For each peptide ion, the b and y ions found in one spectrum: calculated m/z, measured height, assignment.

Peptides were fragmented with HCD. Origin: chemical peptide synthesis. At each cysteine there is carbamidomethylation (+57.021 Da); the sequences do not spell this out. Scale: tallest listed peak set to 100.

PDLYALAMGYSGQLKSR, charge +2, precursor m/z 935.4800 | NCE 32
1197.60 100 y11
995.53 88 y9
1126.57 74 y10
326.17 63 b3
1310.69 53 y12
560.27 42 b5
213.09 42 b2
1381.73 32 y13
744.39 25 b7
673.36 22 b6
938.51 21 y8
775.44 19 y7
489.23 18 b4
829.44 13 y15++
262.15 12 y2
688.41 10 y6
390.25 9 y3
1544.79 9 y14
772.90 9 y14++
175.12 8 y1
932.45 4 b9
875.43 4 b8

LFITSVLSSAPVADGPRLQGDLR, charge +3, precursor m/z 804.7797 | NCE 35
288.20 100 y2
506.29 62 y9++
261.16 58 b2
876.47 50 y17++
175.12 41 y1
819.93 32 y16++
776.42 22 y15++
1020.05 20 y20++
926.01 18 y18++
732.90 17 y14++
697.38 17 y13++
969.52 17 y19++
1076.59 12 y21++
1011.57 11 y9
429.25 7 y7++
374.24 5 b3

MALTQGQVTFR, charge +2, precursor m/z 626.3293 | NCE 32
707.38 100 y6
203.08 98 b2
936.49 84 y8
835.44 66 y7
316.17 32 b3
423.24 28 y3
1049.57 26 y9
522.30 18 y4
650.36 13 y5
175.12 12 y1
417.22 12 b4
322.19 11 y2
1120.61 11 y10
468.75 8 y8++
418.22 6 y7++
525.29 3 y9++
545.28 2 b5
602.30 1 b6
730.36 1 b7
829.42 1 b8
930.47 1 b9
325.68 1 y5++

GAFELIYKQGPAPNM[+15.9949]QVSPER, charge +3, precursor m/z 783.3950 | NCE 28
537.26 100 y9++
859.42 65 y15++
915.96 45 y16++
518.26 35 b5
488.25 33 y4
1073.50 30 y9
405.18 28 b4
777.89 27 y14++
972.50 25 y17++
276.13 20 b3
631.34 17 b6
401.21 17 y3
587.31 15 y5
621.30 14 y11++
715.37 13 y6
1275.67 13 b12
649.81 11 y12++
1037.03 10 y18++
1298.62 9 y12
794.41 8 b7
862.41 8 y7
1050.56 8 b9
1107.58 7 b10
175.12 6 y1
976.45 6 y8
713.84 6 y13++
1241.59 5 y11
1144.54 3 y10
922.50 3 b8
431.71 3 y7++
1426.67 3 y13
638.34 2 b12++
488.73 2 y8++
1110.56 2 y19++
572.77 2 y10++
129.07 1 b2
554.30 1 b10++

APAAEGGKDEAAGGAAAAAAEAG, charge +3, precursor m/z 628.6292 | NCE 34
662.81 100 b16++
698.33 84 b17++
627.29 60 b15++
147.08 33 y2
733.85 33 b18++
240.13 22 b3
591.77 21 b14++
169.10 20 b2
311.17 15 b4
440.21 15 b5
1068.50 11 b12
399.19 11 b9++
997.46 10 b11
926.42 7 b10
769.37 6 b19++
534.75 5 b12++
499.23 4 b11++
497.24 4 b6
563.26 4 b13++
554.26 3 b7
797.38 3 b9
276.12 3 y3
682.35 2 b8
1253.58 2 b15
463.71 2 b10++
1125.52 2 b13
1324.61 2 b16

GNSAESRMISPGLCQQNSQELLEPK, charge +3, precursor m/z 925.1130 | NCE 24
870.93 100 y15++
1033.47 89 b10
244.17 65 y2
946.44 62 b9
914.45 44 y16++
1057.55 32 y9
1301.63 24 y23++
1265.59 23 b23++
373.21 21 y3
943.51 18 y8
1185.61 18 y10
486.29 18 y4
737.35 17 y12++
1300.63 17 b13
1144.52 15 b21++
858.89 13 b16++
1187.55 12 b12
1313.67 11 y11
1201.07 11 b22++
730.83 9 b14++
702.32 9 b7
650.82 7 b13++

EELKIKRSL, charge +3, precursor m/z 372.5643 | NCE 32
503.33 100 y4
616.41 81 y5
372.76 50 y6++
375.24 24 y3
492.80 24 b8++
429.30 22 y7++
744.51 16 y6
308.71 8 y5++
252.17 6 y4++
449.28 6 b7++
493.82 4 y8++
219.13 2 y2
132.10 2 y1
259.09 2 b2

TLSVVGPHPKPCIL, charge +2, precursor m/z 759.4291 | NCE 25
1018.55 100 y9
652.36 74 y12++
502.27 70 y4
727.42 61 y6
1016.59 52 b10
215.14 43 b2
1117.62 37 y10
401.24 37 b4
961.53 35 y8
791.44 33 b8
559.31 32 y10++
693.88 31 b13++
1303.72 25 y12
302.17 25 b3
509.78 16 y9++
500.31 15 b5
864.48 13 y7
432.74 9 y7++
708.91 9 y13++

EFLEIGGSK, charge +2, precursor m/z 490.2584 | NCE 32
348.19 100 y4
461.27 97 y5
590.31 91 y6
703.40 73 y7
277.12 16 b2
291.17 15 y3
234.14 13 y2
147.11 8 y1
850.47 5 y8
352.20 4 y7++
390.20 2 b3
425.74 1 y8++
519.24 1 b4

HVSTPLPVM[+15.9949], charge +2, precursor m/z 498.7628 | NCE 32
166.05 100 y1
362.17 74 y3
635.35 70 b6
237.13 41 b2
425.21 24 b4
265.12 22 y2
831.47 7 b8
366.71 7 b7++
261.64 7 b5++
324.17 6 b3
522.27 4 b5
732.40 2 b7
475.26 2 y4
572.31 2 y5
318.18 2 b6++

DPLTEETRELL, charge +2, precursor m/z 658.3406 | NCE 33
990.51 100 y8
213.09 64 b2
889.46 58 y7
326.17 39 b3
760.42 31 y6
631.38 28 y5
1103.59 25 y9
427.22 17 b4
536.25 14 b9++
132.10 13 y1
1071.50 8 b9
600.83 7 y10++
530.33 6 y4
245.19 5 y2
471.73 3 b8++
556.26 3 b5
592.79 3 b10++
1184.58 3 b10
942.45 2 b8
685.30 2 b6
552.30 1 y9++